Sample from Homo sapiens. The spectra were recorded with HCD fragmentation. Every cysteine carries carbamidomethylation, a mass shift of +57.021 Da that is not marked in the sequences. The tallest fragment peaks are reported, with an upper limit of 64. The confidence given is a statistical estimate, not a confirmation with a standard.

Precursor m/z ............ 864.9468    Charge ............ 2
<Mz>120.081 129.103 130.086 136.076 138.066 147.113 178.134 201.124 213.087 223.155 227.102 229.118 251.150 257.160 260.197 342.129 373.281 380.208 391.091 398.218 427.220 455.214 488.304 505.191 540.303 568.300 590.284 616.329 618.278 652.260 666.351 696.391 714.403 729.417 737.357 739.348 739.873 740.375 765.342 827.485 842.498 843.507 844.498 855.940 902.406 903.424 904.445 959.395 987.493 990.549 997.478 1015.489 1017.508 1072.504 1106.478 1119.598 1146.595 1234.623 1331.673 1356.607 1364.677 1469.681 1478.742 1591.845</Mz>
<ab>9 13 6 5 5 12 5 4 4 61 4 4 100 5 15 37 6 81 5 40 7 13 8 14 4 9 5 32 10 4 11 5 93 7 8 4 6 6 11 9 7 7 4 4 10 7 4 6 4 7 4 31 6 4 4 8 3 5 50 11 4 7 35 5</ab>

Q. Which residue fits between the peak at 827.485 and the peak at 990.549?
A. Difference 163.064, in line with tyrosine (Y) (residue mass 163.063).

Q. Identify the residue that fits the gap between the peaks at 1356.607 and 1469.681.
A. The gap equals 113.074 and corresponds to leucine or isoleucine (L/I), which has a residue mass of 113.084.

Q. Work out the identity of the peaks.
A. y1 +K = 147.113; y2 +L = 260.197; y3 +I = 373.281; y4 +D = 488.304; y6 +PE = 714.403; y7 +I = 827.485; y8 +Y = 990.549; y9 +E = 1119.598; y10 +D = 1234.623; y11 +P = 1331.673; y12 +F = 1478.742; y12++ = 739.873; b2 +HL = 251.150; b3 +F = 398.218; b7 = 902.406; b8 +I = 1015.489; b11 +PED = 1356.607; b12 +I = 1469.681; y1-H2O = 129.103; y1-NH3 = 130.086; y6-H2O = 696.391; b3-H2O = 380.208; b8-H2O = 997.478; a2 = 223.155; a8 = 987.493; p-H2O++ = 855.940; internal DI-CO = 201.124; internal PD = 213.087; internal PE = 227.102; internal DI = 229.118; internal PDE = 342.129; internal IPED = 455.214; internal PDEY = 505.191; internal PEDIL = 568.300; internal PDEYI = 618.278; immonium F = 120.081; immonium Y = 136.076; y12++ 13C = 740.375

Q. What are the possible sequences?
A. HLFPDEYIPEDILK, 99%

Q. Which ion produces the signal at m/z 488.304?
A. The annotation at m/z 488.304 is y4, which stands for the last 4 residues (DILK), charge 1+.

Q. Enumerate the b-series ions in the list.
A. b2, b3, b7, b8, b11 and b12.

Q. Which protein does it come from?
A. Large ribosomal subunit protein uL13m (MRPL13, Q9BYD1), residues 126 to 139.